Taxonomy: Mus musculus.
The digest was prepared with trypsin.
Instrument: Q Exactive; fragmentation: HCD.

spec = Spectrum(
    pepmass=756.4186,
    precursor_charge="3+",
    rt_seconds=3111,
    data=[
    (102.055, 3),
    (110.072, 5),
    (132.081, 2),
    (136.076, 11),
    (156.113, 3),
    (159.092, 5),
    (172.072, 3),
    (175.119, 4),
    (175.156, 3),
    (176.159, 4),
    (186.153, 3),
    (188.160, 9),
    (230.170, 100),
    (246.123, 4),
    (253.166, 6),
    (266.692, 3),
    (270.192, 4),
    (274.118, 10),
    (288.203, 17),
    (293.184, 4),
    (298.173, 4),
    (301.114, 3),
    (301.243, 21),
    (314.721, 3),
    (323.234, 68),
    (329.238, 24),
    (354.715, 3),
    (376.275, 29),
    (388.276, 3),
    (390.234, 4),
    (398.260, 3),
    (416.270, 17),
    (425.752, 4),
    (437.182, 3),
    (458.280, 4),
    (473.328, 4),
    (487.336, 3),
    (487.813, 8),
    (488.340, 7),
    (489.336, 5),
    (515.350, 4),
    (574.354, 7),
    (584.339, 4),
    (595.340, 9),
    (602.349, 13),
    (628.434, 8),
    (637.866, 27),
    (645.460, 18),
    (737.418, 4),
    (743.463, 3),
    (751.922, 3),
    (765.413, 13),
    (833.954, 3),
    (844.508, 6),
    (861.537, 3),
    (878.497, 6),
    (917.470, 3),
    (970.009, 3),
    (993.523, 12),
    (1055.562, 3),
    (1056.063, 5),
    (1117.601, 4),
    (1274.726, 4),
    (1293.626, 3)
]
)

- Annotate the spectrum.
  * 376.275 = y1 +K(tmt)
* 266.692 = y2++ +R
* 645.460 = y3 +L
* 323.234 = y3++
* 861.537 = y5 +TD
* 487.813 = y6++ +I
* 1274.726 = y9 +GNE
* 637.866 = y9++
* 751.922 = y11++ +LD
* 970.009 = y14++ +SWY
* 329.238 = b1 +(tmt)-V
* 416.270 = b2 +S
* 602.349 = b3 +W
* 765.413 = b4 +Y
* 878.497 = b5 +L
* 993.523 = b6 +D
* 1293.626 = b9 +GNE
* 515.350 = y2-NH3
* 628.434 = y3-NH3
* 314.721 = y3-NH3++
* 743.463 = y4-NH3
* 844.508 = y5-NH3
* 398.260 = b2-H2O
* 584.339 = b3-H2O
* 301.243 = a1
* 388.276 = a2
* 574.354 = a3
* 737.418 = a4
* 172.072 = internal-GN
* 246.123 = internal-SW-CO
* 270.192 = internal-LR
* 274.118 = internal-SW
* 301.114 = internal-GNE
* 437.182 = internal-SWY
* 102.055 = immonium E
* 136.076 = immonium Y
* 159.092 = immonium W
* 230.170 = tag ion

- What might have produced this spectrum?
  (tmt)-VSWYLDGNEITDLRK(tmt) (high, 99%)

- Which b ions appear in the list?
  b1, b2, b3, b4, b5, b6 and b9.

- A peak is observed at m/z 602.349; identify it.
  The ion at m/z 602.349 is b3, corresponding to the first 3 residues (VSW), charge 1+.

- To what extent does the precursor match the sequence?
  Expected m/z 756.4194; deviation -1.0 ppm.